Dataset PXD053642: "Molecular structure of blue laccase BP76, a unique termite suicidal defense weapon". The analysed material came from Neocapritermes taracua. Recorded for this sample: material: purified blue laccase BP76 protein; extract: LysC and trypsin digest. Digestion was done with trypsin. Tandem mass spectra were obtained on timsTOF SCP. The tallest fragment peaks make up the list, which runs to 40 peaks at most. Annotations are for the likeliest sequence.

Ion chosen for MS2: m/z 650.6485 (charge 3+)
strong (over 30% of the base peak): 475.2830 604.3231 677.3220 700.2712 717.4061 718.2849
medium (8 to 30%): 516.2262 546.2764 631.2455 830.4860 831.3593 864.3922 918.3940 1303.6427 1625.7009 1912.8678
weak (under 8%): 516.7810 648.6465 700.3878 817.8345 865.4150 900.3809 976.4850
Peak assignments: 475.2830 -> y4, 604.3231 -> y5 +E, 717.4061 -> y6 +L, 830.4860 -> y7 +L, 516.7810 -> y9++ +SN[+0.9840], 516.2262 -> b5, 631.2455 -> b6 +D, 718.2849 -> b7 +S, 831.3593 -> b8 +I, 918.3940 -> b9 +S, 700.3878 -> y6-NH3, 700.2712 -> b7-H2O, 900.3809 -> b9-H2O
Candidate peptides:
#1 N[+0.9840]GETLDSISSN[+0.9840]LLETNLK (0.95)
Mods: deamidation on N1 and deamidation on N11; Elemental formula: C81H136N20O35; Calculated mass: 1948.9477 Da; Mass error: -12.3 ppm; Matched intensity: 72%; Cleavages seen: 9 of 17; Protein: Laccase BP76 (A0A0S3AND7); Protein positions: 562-579; Measured neutral mass: 1948.924 Da